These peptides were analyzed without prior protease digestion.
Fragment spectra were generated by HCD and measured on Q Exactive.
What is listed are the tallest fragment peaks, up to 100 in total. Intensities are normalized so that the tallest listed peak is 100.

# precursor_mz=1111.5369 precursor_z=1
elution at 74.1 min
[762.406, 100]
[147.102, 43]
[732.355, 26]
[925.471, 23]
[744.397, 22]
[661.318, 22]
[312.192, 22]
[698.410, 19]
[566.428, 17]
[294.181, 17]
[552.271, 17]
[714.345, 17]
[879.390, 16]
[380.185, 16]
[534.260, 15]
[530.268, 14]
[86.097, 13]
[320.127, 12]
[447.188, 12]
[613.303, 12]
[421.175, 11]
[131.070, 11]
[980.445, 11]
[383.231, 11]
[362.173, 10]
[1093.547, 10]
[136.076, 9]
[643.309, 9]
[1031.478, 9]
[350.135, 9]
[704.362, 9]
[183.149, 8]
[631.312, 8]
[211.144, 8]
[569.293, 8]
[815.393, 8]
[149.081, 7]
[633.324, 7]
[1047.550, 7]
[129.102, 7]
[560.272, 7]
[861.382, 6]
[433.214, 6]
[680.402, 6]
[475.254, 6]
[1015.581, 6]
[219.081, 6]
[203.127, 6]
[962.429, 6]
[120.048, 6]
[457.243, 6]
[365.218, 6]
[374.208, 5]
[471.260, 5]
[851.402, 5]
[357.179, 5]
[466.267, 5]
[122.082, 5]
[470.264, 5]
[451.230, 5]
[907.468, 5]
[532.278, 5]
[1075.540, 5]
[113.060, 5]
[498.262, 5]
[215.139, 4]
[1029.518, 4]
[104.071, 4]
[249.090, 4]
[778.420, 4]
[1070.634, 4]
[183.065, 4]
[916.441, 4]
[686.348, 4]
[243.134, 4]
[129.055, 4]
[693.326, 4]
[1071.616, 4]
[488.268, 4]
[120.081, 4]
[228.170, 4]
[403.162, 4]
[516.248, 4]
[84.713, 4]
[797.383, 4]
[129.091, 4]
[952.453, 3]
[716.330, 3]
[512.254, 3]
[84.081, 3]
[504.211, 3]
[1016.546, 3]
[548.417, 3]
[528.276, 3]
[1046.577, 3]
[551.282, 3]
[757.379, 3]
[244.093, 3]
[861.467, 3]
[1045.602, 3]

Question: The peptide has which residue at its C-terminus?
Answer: Leucine or isoleucine, written L/I.

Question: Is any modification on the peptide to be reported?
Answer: Yes. Present: oxidation on M8.

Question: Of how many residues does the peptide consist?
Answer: 10 residues in total.

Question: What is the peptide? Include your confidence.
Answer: GEYPLTAM[Oxidation]TL (firm, 99%)

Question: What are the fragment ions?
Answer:
| m/z | ion |
|---|---|
| 86.097 | L/I immonium |
| 136.076 | Y immonium |
| 183.149 | int PL-CO |
| 211.144 | int PL |
| 215.139 | y2-H2O+ |
| 219.081 | int AM[Oxidation] |
| 249.090 | int M[Oxidation]T |
| 294.181 | int PLT-H2O |
| 312.192 | int PLT |
| 320.127 | int TAM[Oxidation] |
| 350.135 | b3+ |
| 362.173 | y3-H2O+ |
| 374.208 | int YPL |
| 380.185 | y3+ |
| 383.231 | int PLTA |
| 421.175 | int TAM[Oxidation]T |
| 433.214 | y4-H2O+ |
| 447.188 | b4+ |
| 475.254 | int YPLT |
| 488.268 | y5-CH4SO+ |
| 530.268 | int PLTAM[Oxidation] |
| 532.278 | a5+ |
| 534.260 | y5-H2O+ |
| 552.271 | y5+ |
| 560.272 | b5+ |
| 631.312 | int PLTAM[Oxidation]T |
| 633.324 | a6+ |
| 643.309 | b6-H2O+ |
| 661.318 | b6+ |
| 698.410 | y7-CH4SO+ |
| 704.362 | a7+ |
| 714.345 | b7-H2O+ |
| 732.355 | b7+ |
| 744.397 | y7-H2O+ |
| 762.406 | y7+ |
| 815.393 | b8-CH4SO+ |
| 851.402 | a8+ |
| 861.382 | b8-H2O+ |
| 861.467 | y8-CH4SO+ |
| 879.390 | b8+ |
| 907.468 | y8-H2O+ |
| 916.441 | b9-CH4SO+ |
| 925.471 | y8+ |
| 962.429 | b9-H2O+ |
| 980.445 | b9+ |